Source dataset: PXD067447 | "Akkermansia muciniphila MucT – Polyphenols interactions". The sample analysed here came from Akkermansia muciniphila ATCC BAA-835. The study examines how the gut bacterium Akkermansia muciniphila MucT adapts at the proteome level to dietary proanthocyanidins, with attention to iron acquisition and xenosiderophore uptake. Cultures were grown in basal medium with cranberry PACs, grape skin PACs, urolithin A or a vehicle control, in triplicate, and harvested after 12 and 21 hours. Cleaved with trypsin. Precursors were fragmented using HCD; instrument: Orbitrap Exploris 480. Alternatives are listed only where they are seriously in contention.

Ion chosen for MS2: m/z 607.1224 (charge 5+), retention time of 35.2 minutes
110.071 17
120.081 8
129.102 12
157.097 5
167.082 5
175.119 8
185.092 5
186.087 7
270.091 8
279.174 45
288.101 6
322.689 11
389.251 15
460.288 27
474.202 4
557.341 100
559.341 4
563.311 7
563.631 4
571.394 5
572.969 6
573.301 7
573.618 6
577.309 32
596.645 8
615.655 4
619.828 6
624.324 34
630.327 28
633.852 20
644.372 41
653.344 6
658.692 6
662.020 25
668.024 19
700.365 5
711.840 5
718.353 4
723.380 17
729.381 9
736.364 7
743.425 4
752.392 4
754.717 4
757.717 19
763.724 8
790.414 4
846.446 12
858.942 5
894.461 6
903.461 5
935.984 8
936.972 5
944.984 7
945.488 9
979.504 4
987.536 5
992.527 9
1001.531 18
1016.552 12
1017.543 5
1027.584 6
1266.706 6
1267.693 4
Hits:
1. ARGVSLFDGLHIPESHATLPSCVSPATIR	almost certain
Modifications: none
Theoretical neutral mass: 3030.5709 Da
Share of listed intensity explained: 74%
Bond coverage: 18 of 28
Order taken from the database: A1-D8, P13-S15, T27-I28
Identified fragments: 175.119: y1 +R, 389.251: y3 +TI, 460.288: y4 +A, 557.341: y5 +P, 279.174: y5++, 644.372: y6 +S, 322.689: y6++, 846.446: b8, 903.461: b9 +G, 1016.552: b10 +L, 577.309: b11++ +H, 1266.706: b12 +I, 633.852: b12++, 790.414: b15++ +PES, 858.942: b16++ +H, 572.969: b16+++, 894.461: b17++ +A, 596.645: b17+++, 944.984: b18++ +T, 630.327: b18+++, 1001.531: b19++ +L, 668.024: b19+++, 700.365: b20+++ +P, 729.381: b21+++ +S, 763.724: b22+++ +C, 563.311: y11-H2O++, 935.984: b18-H2O++, 992.527: b19-H2O++, 129.102: internal GV-CO, 157.097: internal GV, 167.082: internal PS-H2O, 185.092: internal PS, 270.091: internal PSC-H2O, 288.101: internal PSC, 474.202: internal PSCVS, 110.071: H immonium, 120.081: F immonium, 573.301: b16+++ iso1, 945.488: b18++ iso1